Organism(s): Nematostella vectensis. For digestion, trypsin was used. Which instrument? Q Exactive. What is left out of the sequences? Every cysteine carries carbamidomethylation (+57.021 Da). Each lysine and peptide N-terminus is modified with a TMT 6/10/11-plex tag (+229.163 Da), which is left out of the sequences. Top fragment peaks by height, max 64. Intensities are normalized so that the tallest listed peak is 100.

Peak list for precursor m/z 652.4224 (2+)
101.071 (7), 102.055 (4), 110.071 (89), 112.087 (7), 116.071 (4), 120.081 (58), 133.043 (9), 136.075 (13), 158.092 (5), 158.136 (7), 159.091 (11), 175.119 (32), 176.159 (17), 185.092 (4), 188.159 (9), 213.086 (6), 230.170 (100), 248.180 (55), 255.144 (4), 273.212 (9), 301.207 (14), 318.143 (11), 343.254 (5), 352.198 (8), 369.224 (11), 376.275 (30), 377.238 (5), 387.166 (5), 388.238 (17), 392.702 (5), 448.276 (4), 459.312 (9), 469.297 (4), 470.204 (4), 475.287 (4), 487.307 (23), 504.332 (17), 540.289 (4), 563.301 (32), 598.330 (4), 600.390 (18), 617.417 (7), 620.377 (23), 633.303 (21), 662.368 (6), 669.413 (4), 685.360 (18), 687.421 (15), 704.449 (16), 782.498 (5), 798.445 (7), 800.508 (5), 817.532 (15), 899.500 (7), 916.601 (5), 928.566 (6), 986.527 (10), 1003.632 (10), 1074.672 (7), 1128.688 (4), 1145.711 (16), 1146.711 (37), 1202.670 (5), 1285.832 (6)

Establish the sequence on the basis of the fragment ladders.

The precursor m/z of 652.4224 at charge 2+ translates to a neutral mass of 1302.830 Da.

Stepping through the y ions from the C-terminus, beginning from water plus a proton (19.018):
y1 376.275: +357.257 = K(+229.16)
y2 504.332: +128.057 = Q
y3 617.417: +113.085 = L/I
y4 704.449: +87.032 = S
y5 817.532: +113.083 = L/I
y6 916.601: +99.069 = V
y7 1003.632: +87.031 = S
Remaining mass between the last y ion and MH+: 300.21 = A with the terminal +229.16

The b ions, taken from the N-terminus, build up from a proton (1.007):
b1 301.207: +300.200 = A with the terminal +229.16
b2 388.238: +87.031 = S
b3 487.307: +99.069 = V
b4 600.390: +113.083 = L/I
b5 687.421: +87.031 = S
b6 800.508: +113.087 = L/I
b7 928.566: +128.058 = Q
Spacing between the final b ion and MH+ minus water: 357.26 = K(+229.16)

Matched peptide: ASVISIQK. Calculated mass: 1302.828 Da. The masses do not tell L from I, so that choice is not read from the ladders.

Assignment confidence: 0.99
Fragment assignments: {"230.170": "whole tag", "376.275": "y1", "487.307": "b3", "600.390": "b4", "388.238": "b2", "504.332": "y2", "704.449": "y4", "817.532": "y5", "687.421": "b5", "301.207": "b1", "1003.632": "y7", "273.212": "a1", "459.312": "a3", "101.071": "Q immonium", "617.417": "y3", "928.566": "b7", "800.508": "b6", "782.498": "b6-18", "916.601": "y6", "669.413": "b5-18", "469.297": "b3-18"}